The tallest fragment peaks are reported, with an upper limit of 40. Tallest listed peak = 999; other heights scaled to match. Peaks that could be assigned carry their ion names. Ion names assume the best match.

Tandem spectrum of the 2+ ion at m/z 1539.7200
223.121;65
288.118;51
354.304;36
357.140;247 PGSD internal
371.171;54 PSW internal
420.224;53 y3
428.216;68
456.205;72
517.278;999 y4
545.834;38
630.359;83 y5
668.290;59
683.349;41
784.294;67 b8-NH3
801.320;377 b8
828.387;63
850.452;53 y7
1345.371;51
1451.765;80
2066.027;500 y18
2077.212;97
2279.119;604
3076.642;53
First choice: AC[Carbamidomethyl]NPGSDVPDPGTNFVMLENIGYIPSWK
Assignment confidence: 0.60
Neutral mass: 3077.425 Da

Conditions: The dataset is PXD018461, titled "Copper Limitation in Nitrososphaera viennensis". Biological source: Nitrososphaera viennensis EN76. Experimental condition: strain: EN76; material: cells; treatment: copper limitation (TETA chelator); time: 13 days; extract: TRIzol protein extract. The digestion used trypsin. The measurements were made on Q Exactive Plus. Note that fragments of known charge are reported as if singly charged.